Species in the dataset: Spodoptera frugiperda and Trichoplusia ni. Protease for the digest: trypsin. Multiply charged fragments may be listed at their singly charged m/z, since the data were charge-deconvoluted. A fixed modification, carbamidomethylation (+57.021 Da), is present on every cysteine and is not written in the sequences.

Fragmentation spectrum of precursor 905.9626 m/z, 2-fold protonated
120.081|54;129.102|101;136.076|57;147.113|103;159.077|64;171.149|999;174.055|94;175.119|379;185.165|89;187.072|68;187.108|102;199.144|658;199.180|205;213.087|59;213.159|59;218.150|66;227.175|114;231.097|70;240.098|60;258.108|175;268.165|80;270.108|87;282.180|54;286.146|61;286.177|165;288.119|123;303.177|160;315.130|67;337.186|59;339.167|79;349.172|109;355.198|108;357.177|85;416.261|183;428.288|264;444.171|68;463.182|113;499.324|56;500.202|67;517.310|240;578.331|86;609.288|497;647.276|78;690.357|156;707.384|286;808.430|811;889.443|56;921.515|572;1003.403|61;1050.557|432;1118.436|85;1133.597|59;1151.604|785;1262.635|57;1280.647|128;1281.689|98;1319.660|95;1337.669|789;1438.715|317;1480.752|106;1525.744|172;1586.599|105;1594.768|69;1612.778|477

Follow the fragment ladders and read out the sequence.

Precursor record: m/z 905.9626 | charge 2+ | neutral mass 1809.911 Da.

y ions in order from the C-terminus, measured from water plus a proton (19.018):
y1 175.119: +156.101 = R
y2 303.177: +128.058 = Q
y3 416.261: +113.084 = L/I
y4 517.310: +101.049 = T
y5 707.384: +190.074 = W(+3.99)
y6 808.430: +101.046 = T
y7 921.515: +113.085 = L/I
y8 1050.557: +129.042 = E
y9 1151.604: +101.047 = T
y10 1280.647: +129.043 = E
y11 1337.669: +57.022 = G
y12 1438.715: +101.046 = T
y13 1525.744: +87.029 = S
y14 1612.778: +87.034 = S
Delta mass, final y ion to intact peptide (MH+): 198.14 = a mass that would fit V + V

b ions in order from the N-terminus, measured from a proton (1.007):
b2 199.144: +198.137 = a mass that would fit V + V
b3 286.177: +87.033 = S

Partial sequence: (198.137 Da)SSTGETELTW(+3.99)TLQR. Mass does not tell L from I, so L stands for either.

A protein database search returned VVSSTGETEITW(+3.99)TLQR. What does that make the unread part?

VV weighs 198.137, for the gap of 198.137.
The peptide's calculated mass is 1809.911 Da.

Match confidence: probable, 90%
Ion assignments: 159.08 -> internal TG, 171.15 -> a2, 175.12 -> y1, 187.07 -> internal GE, 187.11 -> internal VS, 199.14 -> b2, 213.09 -> internal ET-H2O, 231.10 -> internal ET, 268.17 -> b3-H2O, 270.11 -> internal TGE-H2O, 286.18 -> b3, 288.12 -> internal TGE, 303.18 -> y2, 355.20 -> b4-H2O, 416.26 -> y3, 517.31 -> y4, 690.36 -> y5-NH3, 707.38 -> y5, 808.43 -> y6, 921.52 -> y7, 1050.56 -> y8, 1133.60 -> y9-H2O, 1151.60 -> y9, 1262.64 -> y10-H2O, 1280.65 -> y10, 1319.66 -> y11-H2O, 1337.67 -> y11, 1438.72 -> y12, 1525.74 -> y13, 1594.77 -> y14-H2O, 1612.78 -> y14